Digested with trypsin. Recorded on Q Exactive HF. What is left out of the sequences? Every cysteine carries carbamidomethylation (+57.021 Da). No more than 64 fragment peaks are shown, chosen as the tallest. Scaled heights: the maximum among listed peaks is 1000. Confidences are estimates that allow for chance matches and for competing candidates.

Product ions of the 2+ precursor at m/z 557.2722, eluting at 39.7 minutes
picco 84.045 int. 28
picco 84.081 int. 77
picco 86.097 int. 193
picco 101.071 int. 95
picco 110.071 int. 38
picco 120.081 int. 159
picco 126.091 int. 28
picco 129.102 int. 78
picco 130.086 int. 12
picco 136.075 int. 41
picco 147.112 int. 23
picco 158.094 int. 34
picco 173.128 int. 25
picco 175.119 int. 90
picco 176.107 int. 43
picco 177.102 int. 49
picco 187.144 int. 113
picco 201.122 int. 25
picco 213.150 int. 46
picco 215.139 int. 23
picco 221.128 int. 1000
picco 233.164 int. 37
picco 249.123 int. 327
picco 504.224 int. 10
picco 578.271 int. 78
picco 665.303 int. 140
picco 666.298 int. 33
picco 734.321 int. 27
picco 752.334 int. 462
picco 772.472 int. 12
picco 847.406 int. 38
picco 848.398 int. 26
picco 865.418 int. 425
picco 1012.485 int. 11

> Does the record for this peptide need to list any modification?
The answer is no.

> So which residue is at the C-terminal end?
Arginine (R).

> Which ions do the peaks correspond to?
221.128 is a_2 | 752.334 is y_7 | 865.418 is y_8 | 249.123 is b_2 | 86.097 is immonium L/I | 120.081 is immonium F | 665.303 is y_6 | 175.119 is y_1 | 578.271 is y_5 | 847.406 is y_8-H2O | 158.094 is y_1-NH3 | 734.321 is y_7-H2O | 848.398 is y_8-NH3 | 173.128 is int LS-CO | 201.122 is int LS | 1012.485 is y_9 | 504.224 is y_4-NH3

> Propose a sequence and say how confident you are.
* TFLSSGNTMR (confidence 0.99)

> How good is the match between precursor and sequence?
The expected m/z is 557.2715, making the error +1.3 ppm.

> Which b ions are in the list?
b2.

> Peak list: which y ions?
y1, y5, y6, y7, y8 and y9.